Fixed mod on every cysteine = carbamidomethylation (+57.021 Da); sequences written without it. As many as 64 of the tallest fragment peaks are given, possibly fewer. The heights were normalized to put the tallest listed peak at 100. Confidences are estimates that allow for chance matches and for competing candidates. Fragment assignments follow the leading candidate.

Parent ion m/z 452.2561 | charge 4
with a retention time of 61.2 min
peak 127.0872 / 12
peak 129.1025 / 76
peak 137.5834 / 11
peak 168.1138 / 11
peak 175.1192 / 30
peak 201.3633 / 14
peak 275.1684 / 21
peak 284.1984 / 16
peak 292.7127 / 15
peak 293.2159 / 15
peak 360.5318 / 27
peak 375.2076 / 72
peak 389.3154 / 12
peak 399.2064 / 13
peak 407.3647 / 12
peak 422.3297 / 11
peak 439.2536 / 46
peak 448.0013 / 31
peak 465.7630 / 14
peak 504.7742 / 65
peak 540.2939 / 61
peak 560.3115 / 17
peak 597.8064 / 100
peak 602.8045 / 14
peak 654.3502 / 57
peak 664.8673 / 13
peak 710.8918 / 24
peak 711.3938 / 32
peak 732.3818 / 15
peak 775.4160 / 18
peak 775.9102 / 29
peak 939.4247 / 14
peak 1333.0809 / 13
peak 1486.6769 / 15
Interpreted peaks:
* 175.12 = y(1)
* 275.17 = y(4)^2
* 375.21 = y(6)^2
* 439.25 = y(7)^2
* 504.77 = y(8)^2
* 540.29 = y(9)^2
* 360.53 = y(9)^3
* 597.81 = y(10)^2
* 654.35 = y(11)^2
* 710.89 = y(12)^2
* 775.42 = y(13)^2
* 129.10 = b(2)^2
* 732.38 = y(6)-17
* 448.00 = prec-17^4
* 711.39 = y(12)^2+i
Peptide matches:
* KKEILDAMKAEFARR (prob. 99%)
PTMs: none | Molecular formula: C79H136N24O22S | Precursor mass error: -1.6 ppm | From protein: Protein enabled (LOC113505047, A0A7E5WRE6) | Organism: Trichoplusia ni | Observed mass: 1804.995 Da | Peptide ends: one end was not made by the enzyme

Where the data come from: The sample was obtained from Trichoplusia ni. Recorded for this sample: strain: High Five cells; material: purified recombinant human UBR4/KCMF1/CALM1 complex with copurified insect proteins; extract: HisTrap affinity and size-exclusion purification. The protease used was Asp-N. For these measurements the instrument was Orbitrap Exploris 480 and fragmentation was done by HCD.